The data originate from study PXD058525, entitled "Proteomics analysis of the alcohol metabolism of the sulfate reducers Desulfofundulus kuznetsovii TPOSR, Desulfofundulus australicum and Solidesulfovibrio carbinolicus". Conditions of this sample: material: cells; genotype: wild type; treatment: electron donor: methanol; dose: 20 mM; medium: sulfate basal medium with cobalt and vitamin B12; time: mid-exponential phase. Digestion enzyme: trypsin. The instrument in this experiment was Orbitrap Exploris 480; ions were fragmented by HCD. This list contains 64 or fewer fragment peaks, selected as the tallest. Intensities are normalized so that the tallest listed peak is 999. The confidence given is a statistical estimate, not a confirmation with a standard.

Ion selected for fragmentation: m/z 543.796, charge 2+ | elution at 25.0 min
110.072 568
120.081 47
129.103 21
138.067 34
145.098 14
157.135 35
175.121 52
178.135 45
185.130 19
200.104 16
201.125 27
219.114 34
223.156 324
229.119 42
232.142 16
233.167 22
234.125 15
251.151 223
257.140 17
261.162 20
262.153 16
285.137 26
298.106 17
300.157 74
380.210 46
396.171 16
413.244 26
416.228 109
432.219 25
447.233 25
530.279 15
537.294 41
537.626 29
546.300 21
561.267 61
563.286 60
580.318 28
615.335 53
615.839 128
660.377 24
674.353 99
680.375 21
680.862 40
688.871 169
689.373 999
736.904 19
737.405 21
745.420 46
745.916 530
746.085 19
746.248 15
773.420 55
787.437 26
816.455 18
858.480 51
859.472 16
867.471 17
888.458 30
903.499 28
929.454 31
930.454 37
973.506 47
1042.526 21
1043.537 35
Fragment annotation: 674.353 = y6, 300.157 = b3, 561.267 = y5, 175.121 = y1, 858.480 = y8, 973.506 = y9, 229.119 = b2, 201.125 = a2, 413.244 = b4, 787.437 = y7, 432.219 = y4, 232.142 = y2
Leading candidate: IDALLEAEGR
Estimated probability: 90%
Modifications: none
Protein match: tRNA modification GTPase MnmE (trmE, A0A4P6HIL3)
Stretches of unproven order: A7-E8